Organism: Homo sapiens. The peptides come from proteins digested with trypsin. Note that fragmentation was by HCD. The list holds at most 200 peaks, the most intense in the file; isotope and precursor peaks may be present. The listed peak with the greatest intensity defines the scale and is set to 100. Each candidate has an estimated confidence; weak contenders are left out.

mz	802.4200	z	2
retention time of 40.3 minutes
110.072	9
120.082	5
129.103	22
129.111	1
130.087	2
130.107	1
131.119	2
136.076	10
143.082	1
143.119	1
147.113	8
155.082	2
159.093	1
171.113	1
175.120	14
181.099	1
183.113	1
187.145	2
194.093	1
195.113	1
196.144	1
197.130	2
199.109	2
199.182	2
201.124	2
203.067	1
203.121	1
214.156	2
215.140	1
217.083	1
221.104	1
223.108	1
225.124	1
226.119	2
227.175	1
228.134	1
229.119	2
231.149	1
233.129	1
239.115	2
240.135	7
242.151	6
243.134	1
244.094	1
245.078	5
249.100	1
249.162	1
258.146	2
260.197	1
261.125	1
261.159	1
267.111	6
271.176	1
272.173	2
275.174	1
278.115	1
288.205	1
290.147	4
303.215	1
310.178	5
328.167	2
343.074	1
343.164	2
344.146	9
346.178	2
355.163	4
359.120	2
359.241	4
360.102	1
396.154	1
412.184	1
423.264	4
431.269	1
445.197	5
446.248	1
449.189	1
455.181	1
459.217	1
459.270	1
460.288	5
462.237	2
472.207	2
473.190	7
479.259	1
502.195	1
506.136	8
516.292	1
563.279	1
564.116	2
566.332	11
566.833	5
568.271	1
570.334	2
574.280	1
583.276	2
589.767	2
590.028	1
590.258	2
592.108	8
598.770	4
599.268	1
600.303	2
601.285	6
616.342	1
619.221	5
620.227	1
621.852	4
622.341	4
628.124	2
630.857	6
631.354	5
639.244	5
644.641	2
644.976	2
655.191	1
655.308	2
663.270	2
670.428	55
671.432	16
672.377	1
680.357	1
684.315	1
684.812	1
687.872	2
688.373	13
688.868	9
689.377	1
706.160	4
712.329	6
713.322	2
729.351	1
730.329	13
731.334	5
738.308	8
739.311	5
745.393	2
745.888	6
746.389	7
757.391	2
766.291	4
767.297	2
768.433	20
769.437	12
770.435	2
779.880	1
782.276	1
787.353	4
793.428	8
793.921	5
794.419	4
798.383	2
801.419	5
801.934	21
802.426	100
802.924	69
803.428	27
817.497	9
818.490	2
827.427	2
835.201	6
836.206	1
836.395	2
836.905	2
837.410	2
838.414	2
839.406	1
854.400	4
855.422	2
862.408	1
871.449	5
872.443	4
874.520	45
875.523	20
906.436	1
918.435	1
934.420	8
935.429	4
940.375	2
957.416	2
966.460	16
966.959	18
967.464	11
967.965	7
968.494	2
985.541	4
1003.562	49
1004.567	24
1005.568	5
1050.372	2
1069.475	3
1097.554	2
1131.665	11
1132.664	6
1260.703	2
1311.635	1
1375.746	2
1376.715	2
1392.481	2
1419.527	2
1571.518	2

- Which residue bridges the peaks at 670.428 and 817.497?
  For a gap of 147.069, the match is phenylalanine (F), with residue mass 147.068.

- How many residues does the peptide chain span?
  Length: 14 residues.

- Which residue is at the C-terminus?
  It is arginine (R).

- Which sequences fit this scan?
  LDN(deam)EKEGFPITAIR - 99%

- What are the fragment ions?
  Imm-F 120.082
y1 175.120
internal IT-CO 187.145
internal IT-H2O 197.130
a2 201.124
internal IT 215.140
internal N(deam)E-CO 217.083
b2 229.119
internal EK-H2O 240.135
internal N(deam)E 245.078
internal EK 258.146
y2-NH3 271.176
y2 288.205
b3 344.146
y3 359.241
a4 445.197
b4-H2O 455.181
y4 460.288
internal KEGF 462.237
b4 473.190
y10^2 566.332
y10^2+i 566.833
b5-H2O 583.276
b5 601.285
y11-H2O^2 621.852
y11-NH3^2 622.341
y11^2 630.857
y11^2+i 631.354
y6 670.428
y6+i 671.432
y12^2 688.373
b6 730.329
b6+i 731.334
y13^2 745.888
y13^2+i 746.389
b7 787.353
p^2 802.426
p^2+i 802.924
p^2+2i 803.428
y7 817.497
y8 874.520
y8+i 875.523
b8 934.420
b8+i 935.429
y9 1003.562
y9+i 1004.567
y9+2i 1005.568
y10 1131.665
y10+i 1132.664
y11 1260.703

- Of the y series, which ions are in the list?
  y1, y2, y3, y4, y6, y7, y8, y9, y10, y11, y12 and y13.

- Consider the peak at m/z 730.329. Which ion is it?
  The ion at m/z 730.329 is b6, corresponding to the first 6 residues (LDNEKE), charge 1+.